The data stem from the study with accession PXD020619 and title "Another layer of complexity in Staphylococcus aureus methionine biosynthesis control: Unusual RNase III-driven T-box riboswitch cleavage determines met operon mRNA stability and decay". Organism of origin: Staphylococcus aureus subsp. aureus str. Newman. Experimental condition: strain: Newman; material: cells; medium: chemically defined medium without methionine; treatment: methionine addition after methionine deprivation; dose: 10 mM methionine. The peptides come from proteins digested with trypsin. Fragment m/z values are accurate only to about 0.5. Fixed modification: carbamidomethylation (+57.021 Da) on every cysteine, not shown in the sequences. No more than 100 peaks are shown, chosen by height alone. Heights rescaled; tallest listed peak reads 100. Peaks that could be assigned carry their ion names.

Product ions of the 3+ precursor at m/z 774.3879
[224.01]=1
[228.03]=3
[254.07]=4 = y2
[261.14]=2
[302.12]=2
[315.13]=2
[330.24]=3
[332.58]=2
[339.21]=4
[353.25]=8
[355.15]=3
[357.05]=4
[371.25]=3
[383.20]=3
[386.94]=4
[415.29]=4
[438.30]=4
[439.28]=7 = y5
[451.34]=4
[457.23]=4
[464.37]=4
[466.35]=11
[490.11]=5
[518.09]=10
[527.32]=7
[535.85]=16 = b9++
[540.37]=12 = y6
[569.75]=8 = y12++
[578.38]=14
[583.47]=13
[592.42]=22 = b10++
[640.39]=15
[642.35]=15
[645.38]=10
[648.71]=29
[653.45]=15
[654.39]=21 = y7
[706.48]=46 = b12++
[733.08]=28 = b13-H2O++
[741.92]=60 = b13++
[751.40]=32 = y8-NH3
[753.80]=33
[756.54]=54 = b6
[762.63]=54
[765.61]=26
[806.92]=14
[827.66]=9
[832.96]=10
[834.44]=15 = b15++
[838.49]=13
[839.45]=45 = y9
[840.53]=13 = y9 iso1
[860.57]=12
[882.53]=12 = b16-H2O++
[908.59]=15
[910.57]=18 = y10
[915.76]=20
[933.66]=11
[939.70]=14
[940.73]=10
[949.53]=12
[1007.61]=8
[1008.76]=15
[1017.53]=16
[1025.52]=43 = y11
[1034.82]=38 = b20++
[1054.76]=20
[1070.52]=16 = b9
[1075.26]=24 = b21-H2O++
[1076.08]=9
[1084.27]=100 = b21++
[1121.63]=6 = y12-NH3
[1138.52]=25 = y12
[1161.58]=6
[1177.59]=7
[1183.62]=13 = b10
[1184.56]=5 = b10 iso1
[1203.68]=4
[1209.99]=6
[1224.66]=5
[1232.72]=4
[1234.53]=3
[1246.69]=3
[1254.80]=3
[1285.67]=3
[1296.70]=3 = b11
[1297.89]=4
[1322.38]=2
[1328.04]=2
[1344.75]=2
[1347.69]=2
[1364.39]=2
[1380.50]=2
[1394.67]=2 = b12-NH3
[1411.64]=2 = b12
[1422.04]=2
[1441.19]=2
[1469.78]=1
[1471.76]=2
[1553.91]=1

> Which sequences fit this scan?
1) TMEDR[+10.0083]LANEILDAANNTGGAVK[+8.0142] (99%)

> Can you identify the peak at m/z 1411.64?
It is b12 at m/z 1411.64: the first 12 residues (TMEDRLANEILD), charge 1+.

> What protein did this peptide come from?
Small ribosomal subunit protein uS7 (rpsG, A6QEJ8), residues 115 to 136.